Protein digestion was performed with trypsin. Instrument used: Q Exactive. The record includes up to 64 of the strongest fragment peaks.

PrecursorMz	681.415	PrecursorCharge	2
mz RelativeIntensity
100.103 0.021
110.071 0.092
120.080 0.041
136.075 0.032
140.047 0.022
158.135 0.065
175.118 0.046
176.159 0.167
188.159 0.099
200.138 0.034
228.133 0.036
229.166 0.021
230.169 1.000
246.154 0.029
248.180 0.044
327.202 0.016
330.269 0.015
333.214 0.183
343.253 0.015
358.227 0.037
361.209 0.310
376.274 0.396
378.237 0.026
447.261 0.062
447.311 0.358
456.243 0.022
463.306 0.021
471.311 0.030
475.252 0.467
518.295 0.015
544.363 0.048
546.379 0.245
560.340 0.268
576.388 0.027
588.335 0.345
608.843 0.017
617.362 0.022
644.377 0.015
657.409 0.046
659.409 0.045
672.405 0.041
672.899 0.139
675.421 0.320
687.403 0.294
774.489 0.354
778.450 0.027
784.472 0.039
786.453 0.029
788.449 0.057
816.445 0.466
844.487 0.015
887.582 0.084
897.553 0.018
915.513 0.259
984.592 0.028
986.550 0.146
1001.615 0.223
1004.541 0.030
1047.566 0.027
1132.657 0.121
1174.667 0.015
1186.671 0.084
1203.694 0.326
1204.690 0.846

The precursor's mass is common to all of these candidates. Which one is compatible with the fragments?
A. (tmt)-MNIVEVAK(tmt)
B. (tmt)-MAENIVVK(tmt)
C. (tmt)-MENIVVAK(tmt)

Answer A: (tmt)-MNIVEVAK(tmt). Matched b and y ions by option: 13 for A, 4 for B and 8 for C.

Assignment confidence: 0.99
Fragment matches:
230.169 whole tag
475.252 b2
816.445 b5
376.274 y1
447.311 y2
774.489 y5
588.335 b3
675.421 y4
361.209 b1
687.403 b4
560.340 a3
915.513 b6
546.379 y3
1001.615 y7
333.214 a1
986.550 b7
672.899 p-NH3 2+
447.261 a2
788.449 a5
657.409 y4-H2O
659.409 a4
672.405 p-H2O 2+
228.133 int. NI
200.138 int. NI-CO
984.592 y7-NH3
456.243 int. NIVE
327.202 int. NIV